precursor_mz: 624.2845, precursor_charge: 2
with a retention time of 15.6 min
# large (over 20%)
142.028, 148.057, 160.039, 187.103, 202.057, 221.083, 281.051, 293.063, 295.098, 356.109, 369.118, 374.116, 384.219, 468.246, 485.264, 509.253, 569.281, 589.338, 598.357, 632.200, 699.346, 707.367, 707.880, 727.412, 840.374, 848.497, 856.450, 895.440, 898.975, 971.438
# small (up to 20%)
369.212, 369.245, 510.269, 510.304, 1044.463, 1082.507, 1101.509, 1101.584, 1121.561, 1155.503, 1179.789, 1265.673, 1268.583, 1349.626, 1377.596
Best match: IAAQTLEEDEE (0.99)
Mods: none; Mass error: -1.6 ppm; Residues whose order the peaks leave open: I1-Q4, D9-E11
Peak labels:
y3-H2O: 374.116
b4: 384.219
b5-NH3: 468.246
b5: 485.264
b6: 598.357
y5-H2O: 632.200
b7: 727.412
b8: 856.450
b10-H2O: 1082.507

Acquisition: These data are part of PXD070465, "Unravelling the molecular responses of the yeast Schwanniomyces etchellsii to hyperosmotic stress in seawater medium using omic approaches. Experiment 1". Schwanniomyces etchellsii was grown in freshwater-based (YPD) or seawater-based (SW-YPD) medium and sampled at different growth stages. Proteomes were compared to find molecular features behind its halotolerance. Cells lysed, protein cleaned on 1D SDS-PAGE gel, trypsin digestion; nanoLC C18, 45 min gradient, TripleTOF 6600plus in SWATH mode, spectral library from gel slices. Experimental condition: organism: Schwanniomyces etchellsii; strain: CECT 11406; material: yeast cells. Enzymatic digestion was performed using trypsin. What were the spectra measured on? TripleTOF 6600+.